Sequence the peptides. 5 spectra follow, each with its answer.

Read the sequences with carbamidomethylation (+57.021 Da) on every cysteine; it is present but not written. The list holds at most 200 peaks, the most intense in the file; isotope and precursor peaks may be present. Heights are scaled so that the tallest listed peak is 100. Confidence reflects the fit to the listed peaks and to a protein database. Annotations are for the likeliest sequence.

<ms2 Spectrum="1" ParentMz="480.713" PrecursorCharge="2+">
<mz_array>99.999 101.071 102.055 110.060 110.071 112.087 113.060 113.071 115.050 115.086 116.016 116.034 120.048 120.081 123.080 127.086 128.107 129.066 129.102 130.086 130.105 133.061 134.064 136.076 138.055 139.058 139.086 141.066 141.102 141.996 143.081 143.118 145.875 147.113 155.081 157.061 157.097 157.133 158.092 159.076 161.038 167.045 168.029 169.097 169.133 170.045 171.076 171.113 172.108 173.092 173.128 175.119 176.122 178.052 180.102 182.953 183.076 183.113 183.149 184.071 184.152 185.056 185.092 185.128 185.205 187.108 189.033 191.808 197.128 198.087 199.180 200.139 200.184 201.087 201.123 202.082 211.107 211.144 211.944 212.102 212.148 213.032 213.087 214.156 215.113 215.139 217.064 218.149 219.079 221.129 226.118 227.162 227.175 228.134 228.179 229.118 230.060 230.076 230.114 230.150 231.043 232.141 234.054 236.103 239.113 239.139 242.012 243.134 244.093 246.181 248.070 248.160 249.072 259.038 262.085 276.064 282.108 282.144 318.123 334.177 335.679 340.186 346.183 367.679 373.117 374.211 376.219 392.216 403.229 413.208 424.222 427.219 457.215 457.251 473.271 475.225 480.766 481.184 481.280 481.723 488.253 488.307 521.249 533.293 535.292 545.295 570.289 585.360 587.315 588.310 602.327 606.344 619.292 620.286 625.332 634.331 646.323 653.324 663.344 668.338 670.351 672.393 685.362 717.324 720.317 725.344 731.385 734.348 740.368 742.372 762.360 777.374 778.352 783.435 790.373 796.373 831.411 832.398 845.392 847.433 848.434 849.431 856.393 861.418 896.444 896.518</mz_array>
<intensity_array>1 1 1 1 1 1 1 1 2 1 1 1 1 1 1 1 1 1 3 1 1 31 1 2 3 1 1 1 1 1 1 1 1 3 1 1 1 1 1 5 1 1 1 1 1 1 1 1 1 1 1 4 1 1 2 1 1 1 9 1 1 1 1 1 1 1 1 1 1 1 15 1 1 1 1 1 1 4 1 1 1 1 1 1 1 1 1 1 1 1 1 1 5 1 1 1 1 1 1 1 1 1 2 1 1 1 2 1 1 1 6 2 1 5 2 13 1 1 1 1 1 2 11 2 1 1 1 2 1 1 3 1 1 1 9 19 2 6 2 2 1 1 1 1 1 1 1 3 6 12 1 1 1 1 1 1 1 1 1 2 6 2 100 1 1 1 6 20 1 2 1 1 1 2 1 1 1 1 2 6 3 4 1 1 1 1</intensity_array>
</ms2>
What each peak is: y1 (175.119) | y2 (232.141) | y4 (346.183) | y5 (475.225) | y6 (588.310) | y7 (685.362) | y8 (845.392) | b2 (276.064) | b3 (373.117) | y1-17 (158.092) | y2-17 (215.113) | y5-18 (457.215) | y7-17 (668.338) | y7-18^2+ (334.177) | a2 (248.070) | int(GG) (115.050) | int(PL-28) (183.149) | int(PL) (211.144) | int(LE-28) (215.139) | int(LE) (243.134) | int(EGG) (244.093) | int(PLE) (340.186) | immonium E (102.055) | immonium R-17 (112.087) | y1 M+1 (176.122) | int(PL-28) M+1 (184.152) | int(PL) M+1 (212.148) | a2 M+1 (249.072)
Putative IDs:
#1 DCPLEGGGR (very strong)

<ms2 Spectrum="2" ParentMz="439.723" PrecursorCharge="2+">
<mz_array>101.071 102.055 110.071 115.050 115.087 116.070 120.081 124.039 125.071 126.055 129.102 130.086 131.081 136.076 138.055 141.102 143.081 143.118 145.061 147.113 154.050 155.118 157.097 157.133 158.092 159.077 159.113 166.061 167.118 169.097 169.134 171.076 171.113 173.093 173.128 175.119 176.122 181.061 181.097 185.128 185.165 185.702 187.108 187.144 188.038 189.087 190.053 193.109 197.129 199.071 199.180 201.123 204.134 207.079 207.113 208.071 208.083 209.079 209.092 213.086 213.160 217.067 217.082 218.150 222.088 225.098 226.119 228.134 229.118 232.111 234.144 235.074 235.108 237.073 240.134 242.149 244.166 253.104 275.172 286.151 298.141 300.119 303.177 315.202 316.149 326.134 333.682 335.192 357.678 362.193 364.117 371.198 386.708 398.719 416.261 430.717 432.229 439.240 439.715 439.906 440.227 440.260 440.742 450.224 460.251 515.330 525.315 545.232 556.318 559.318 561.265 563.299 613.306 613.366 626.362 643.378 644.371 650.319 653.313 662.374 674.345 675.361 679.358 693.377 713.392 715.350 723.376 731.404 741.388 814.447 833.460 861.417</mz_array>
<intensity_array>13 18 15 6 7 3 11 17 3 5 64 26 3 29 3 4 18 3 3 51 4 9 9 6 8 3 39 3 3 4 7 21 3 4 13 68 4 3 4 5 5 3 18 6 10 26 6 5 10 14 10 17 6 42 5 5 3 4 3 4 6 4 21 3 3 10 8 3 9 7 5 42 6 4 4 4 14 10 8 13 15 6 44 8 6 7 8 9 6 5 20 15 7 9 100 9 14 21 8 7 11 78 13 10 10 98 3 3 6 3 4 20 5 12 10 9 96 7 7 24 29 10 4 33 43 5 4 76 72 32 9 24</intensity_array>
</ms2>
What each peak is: y1 (175.119) | y2 (303.177) | y3 (416.261) | y4 (515.330) | y5 (644.371) | y6 (731.404) | b2 (235.074) | b3 (364.117) | y1-17 (158.092) | y2-17 (286.151) | y5-18 (626.362) | y6-18 (713.392) | b2-64 (171.076) | b3-64 (300.119) | a2 (207.079) | precursor-18^2+ (430.717) | int(SEV-18) (298.141) | int(SEV) (316.149) | immonium Q (101.071) | immonium E (102.055) | y1 M+1 (176.122) | a2 M+1 (208.083)
Putative IDs:
#1 M[Oxidation]SEVIQR (strong)

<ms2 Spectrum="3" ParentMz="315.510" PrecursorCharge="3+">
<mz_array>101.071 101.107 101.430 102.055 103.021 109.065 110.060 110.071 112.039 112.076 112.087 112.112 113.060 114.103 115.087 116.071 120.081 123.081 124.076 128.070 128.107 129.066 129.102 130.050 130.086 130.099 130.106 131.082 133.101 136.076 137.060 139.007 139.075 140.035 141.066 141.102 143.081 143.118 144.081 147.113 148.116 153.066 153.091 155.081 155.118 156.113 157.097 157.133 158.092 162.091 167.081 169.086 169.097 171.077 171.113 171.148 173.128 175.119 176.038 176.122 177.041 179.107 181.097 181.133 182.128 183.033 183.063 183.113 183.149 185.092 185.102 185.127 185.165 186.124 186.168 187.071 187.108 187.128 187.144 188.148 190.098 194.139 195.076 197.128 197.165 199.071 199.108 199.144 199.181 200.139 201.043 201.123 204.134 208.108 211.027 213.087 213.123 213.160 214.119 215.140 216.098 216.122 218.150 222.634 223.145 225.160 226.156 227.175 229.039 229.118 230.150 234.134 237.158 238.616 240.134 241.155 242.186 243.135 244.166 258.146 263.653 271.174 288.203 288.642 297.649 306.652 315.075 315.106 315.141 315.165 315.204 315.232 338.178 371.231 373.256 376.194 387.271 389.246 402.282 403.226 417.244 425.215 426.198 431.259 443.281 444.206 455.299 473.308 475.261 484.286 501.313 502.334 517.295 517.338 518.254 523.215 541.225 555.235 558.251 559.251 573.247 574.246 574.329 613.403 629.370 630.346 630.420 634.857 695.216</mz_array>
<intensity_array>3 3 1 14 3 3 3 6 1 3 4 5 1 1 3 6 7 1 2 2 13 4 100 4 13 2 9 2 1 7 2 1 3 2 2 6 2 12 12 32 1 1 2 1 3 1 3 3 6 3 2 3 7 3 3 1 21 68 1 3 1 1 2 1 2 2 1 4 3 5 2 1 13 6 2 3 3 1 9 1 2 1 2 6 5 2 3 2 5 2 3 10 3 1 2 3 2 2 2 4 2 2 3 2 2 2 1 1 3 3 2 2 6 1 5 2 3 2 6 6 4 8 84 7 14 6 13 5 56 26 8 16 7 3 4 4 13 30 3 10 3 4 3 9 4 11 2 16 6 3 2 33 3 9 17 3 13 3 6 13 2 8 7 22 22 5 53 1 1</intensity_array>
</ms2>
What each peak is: y1 (175.119) | y2 (288.203) | y3 (387.271) | y3^2+ (194.139) | y4 (501.313) | b2 (200.139) | b4 (444.206) | b5 (558.251) | y1-17 (158.092) | y2-17 (271.174) | y4-17 (484.286) | b2-18 (182.128) | b2-17 (183.113) | b4-18 (426.198) | b5-17 (541.225) | a1 (101.107) | immonium E (102.055) | immonium R-17 (112.087) | y1 M+1 (176.122)
Putative IDs:
#1 KADENVLR (very strong)

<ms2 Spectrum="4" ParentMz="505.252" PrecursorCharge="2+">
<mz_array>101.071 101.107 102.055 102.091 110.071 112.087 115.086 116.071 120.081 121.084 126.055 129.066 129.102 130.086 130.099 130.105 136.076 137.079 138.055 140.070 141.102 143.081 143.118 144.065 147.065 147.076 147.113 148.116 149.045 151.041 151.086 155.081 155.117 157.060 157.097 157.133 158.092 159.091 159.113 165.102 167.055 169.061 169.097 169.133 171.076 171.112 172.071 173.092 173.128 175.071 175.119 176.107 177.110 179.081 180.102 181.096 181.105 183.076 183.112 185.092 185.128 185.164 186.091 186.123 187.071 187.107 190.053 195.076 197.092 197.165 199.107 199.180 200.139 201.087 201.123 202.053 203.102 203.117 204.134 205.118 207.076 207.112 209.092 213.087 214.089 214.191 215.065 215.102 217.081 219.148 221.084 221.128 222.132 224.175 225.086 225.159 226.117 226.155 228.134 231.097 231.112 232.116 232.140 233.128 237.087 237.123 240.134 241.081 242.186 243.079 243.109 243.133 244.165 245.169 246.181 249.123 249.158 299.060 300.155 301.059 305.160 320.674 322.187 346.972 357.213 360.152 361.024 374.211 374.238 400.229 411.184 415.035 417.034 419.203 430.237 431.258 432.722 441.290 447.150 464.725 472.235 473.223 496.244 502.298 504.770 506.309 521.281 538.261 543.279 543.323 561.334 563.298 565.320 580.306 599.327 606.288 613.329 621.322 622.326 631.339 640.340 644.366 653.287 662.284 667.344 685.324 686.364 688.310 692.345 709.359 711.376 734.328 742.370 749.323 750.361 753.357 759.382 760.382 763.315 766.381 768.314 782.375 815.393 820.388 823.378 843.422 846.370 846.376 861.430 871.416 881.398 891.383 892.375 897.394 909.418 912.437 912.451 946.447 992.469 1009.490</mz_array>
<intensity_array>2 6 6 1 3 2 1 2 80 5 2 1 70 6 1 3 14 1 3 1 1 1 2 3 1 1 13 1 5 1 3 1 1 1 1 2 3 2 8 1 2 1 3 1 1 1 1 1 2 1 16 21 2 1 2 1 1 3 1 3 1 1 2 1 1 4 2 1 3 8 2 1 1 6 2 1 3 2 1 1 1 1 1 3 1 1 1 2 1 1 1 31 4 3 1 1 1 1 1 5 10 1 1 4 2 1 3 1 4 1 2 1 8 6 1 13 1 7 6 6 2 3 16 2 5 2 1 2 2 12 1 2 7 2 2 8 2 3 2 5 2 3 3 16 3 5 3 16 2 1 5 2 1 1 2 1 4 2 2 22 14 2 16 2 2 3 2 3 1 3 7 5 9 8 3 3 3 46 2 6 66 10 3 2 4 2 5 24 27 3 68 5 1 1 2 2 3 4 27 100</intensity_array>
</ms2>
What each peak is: y1 (175.119) | y2 (322.187) | y4 (538.261) | y5 (653.287) | y6 (768.314) | y7 (881.398) | b2 (242.186) | b3 (357.213) | b4 (472.235) | b6 (688.310) | y1-17 (158.092) | y2-17 (305.160) | b2-18 (224.175) | b2-17 (225.159) | a1 (101.107) | a2 (214.191) | precursor-18^2+ (496.244) | precursor (1009.490) | immonium E (102.055) | immonium R-17 (112.087) | immonium F (120.081) | immonium F M+1 (121.084)
Putative IDs:
#1 KLDDSEFR (very strong)

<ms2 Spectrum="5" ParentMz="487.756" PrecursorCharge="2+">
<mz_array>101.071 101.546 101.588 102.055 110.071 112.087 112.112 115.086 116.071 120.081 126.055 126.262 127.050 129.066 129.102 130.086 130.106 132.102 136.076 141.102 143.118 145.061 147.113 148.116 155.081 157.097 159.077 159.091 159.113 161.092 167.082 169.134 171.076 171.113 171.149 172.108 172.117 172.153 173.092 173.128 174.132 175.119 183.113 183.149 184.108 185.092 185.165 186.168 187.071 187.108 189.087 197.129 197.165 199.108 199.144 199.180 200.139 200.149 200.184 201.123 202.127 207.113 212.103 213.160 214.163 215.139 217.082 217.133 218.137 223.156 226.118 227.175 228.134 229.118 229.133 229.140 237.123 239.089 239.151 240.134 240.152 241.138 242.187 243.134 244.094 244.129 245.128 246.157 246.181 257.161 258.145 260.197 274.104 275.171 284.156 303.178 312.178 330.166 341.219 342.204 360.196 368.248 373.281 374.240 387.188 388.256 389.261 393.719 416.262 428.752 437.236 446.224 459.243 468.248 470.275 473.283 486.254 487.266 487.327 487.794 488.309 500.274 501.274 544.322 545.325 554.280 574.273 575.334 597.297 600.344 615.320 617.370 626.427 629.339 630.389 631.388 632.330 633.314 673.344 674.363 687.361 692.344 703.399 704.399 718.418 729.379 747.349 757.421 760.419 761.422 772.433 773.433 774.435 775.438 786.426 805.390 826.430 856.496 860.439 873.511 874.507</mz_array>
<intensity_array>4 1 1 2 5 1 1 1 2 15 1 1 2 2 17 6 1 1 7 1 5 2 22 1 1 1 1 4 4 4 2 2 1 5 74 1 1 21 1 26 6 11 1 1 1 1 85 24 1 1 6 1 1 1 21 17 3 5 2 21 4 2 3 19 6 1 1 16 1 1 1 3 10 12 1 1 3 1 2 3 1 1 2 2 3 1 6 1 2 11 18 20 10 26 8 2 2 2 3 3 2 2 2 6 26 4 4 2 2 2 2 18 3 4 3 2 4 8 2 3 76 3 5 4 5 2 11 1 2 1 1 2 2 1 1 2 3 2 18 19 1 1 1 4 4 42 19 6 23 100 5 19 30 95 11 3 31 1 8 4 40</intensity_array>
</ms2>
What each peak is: y1 (175.119) | y2 (312.178) | y3 (459.243) | y4 (574.273) | y5 (673.344) | y6 (786.426) | y6^2+ (393.719) | y7^2+ (437.236) | b2 (189.087) | b2-18 (171.076) | b3-18 (284.156) | a2 (161.092) | immonium H (110.071) | immonium R-17 (112.087) | immonium F (120.081)
Putative IDs:
#1 TSIVDFHR (strong)

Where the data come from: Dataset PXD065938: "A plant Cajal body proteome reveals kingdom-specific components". Sampled organism(s): Nicotiana benthamiana. The protein sample was treated with trypsin for digestion. Fragment peaks have been charge-reduced to 1+ wherever their charge could be determined.